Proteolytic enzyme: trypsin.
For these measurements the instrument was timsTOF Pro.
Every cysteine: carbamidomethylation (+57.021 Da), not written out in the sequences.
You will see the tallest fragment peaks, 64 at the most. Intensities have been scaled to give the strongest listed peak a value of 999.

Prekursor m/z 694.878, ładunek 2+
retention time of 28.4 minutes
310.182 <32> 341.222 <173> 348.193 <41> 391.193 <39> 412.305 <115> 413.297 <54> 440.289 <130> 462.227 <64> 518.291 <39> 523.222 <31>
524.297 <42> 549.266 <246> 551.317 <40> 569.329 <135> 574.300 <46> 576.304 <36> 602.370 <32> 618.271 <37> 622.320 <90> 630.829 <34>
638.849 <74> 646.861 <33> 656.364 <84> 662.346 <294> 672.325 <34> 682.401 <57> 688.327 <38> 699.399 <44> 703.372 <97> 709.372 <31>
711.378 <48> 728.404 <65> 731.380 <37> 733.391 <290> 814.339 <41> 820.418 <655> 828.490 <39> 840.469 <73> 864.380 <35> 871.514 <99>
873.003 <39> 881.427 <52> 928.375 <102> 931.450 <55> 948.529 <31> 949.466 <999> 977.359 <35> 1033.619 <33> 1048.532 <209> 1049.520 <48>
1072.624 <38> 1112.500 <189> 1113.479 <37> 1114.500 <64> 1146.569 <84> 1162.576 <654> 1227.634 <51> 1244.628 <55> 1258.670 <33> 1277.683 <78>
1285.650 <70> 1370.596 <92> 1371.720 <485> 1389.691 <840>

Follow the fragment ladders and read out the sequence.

The neutral mass of the precursor (m/z 694.878, 2+) is 1387.741 Da.

We read the y series from the C-terminus, starting from water plus a proton (19.018):
y ion 391.193: +372.175 = a gap consistent with W + W
y ion 462.227: +71.034 = A
y ion 549.266: +87.039 = S
y ion 662.346: +113.080 = L/I
y ion 733.391: +71.045 = A
y ion 820.418: +87.027 = S
y ion 949.466: +129.048 = E
y ion 1048.532: +99.066 = V
y ion 1162.576: +114.044 = N
From: last y ion; to: whole peptide (MH+); difference: 226.17 = a gap consistent with L/I + L/I

The b series goes from the N-terminus, and its starting value is a proton (1.007):
b ion 341.222: +340.215 = an unresolved gap
b ion 440.289: +99.067 = V
b ion 569.329: +129.040 = E
b ion 656.364: +87.035 = S
b ion 840.469: +184.105 = a gap, perhaps A + L/I

So far the sequence reads [gap 226.17]NVESALSA[gap 372.175], with masses in place of the unread parts. Read L as L or I.

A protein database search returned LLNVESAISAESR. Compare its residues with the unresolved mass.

LL weighs 226.168, for the gap of 226.17.
ESR weighs 372.176, for the gap of 372.175.
Peptide mass: 1387.731 Da (calculated).

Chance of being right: 99%
Ions assigned:
341.222 b(3)
391.193 y(3)
440.289 b(4)
462.227 y(4)
549.266 y(5)
551.317 b(5)-18
569.329 b(5)
656.364 b(6)
662.346 y(6)
733.391 y(7)
820.418 y(8)
840.469 b(8)
931.450 y(9)-18
949.466 y(9)
1048.532 y(10)
1162.576 y(11)